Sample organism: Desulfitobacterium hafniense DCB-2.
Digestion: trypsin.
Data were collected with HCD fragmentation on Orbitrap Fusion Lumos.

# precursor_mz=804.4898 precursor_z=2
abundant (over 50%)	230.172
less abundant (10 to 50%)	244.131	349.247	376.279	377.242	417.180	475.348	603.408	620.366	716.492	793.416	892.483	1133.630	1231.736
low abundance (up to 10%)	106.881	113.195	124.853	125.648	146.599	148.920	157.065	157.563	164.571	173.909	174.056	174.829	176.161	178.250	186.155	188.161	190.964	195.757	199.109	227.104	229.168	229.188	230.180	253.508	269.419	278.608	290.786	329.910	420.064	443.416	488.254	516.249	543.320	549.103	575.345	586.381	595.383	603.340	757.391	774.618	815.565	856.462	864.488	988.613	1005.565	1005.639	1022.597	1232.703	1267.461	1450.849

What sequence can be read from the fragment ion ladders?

The precursor at m/z 804.4898, charge 2+, has a neutral mass of 1606.965 Da.

y series read C-terminus first; origin at water plus a proton (19.018):
y1 376.279: +357.261 = K(+229.16)
y2 475.348: +99.069 = V
y3 603.408: +128.060 = Q
y4 716.492: +113.084 = L/I
y5 815.565: +99.073 = V
y6 1005.639: +190.074 = W(+3.99)
y8 1231.736: +226.097 = possibly E + P (order not shown)
Between the last y ion and the whole peptide (MH+): 376.24 = F with the terminal +229.16

From the N-terminus, the b series, with one proton (1.007) as its origin:
b1 377.242: +376.235 = F with the terminal +229.16
b3 603.340: +226.098 = possibly E + P (order not shown)
b4 793.416: +190.076 = W(+3.99)
b5 892.483: +99.067 = V
b6 1005.565: +113.082 = L/I
b7 1133.630: +128.065 = Q
b8 1232.703: +99.073 = V
From the last b ion to the whole peptide (MH+, less water): 357.26 = K(+229.16)

Partial sequence: (+229.16)-F{226.098}W(+3.99)VLQVK(+229.16). I and L are not distinguished.

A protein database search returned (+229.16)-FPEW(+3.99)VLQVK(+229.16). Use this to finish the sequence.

226.098: PE, 226.095 by calculation
The whole peptide comes to 1606.949 Da, against 1606.965 measured.

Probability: 0.90
Fragment matches: {"y1 +K(+229.16)": 376.279, "y2 +V": 475.348, "y3 +Q": 603.408, "y4 +L": 716.492, "y5 +V": 815.565, "y6 +W(+3.99)": 1005.639, "y8 +PE": 1231.736, "b1 +(+229.16)-F": 377.242, "b3 +PE": 603.340, "b4 +W(+3.99)": 793.416, "b5 +V": 892.483, "b6 +L": 1005.565, "b7 +Q": 1133.630, "b8 +V": 1232.703, "y3-NH3": 586.381, "y6-NH3": 988.613, "a1": 349.247, "a3": 575.345, "a5": 864.488, "PE-CO internal": 199.109, "PE internal": 227.104, "PEW(+3.99) internal": 417.180, "PEW(+3.99)V internal": 516.249, "PEW(+3.99)VLQ internal": 757.391, "cleaved tag": 230.172}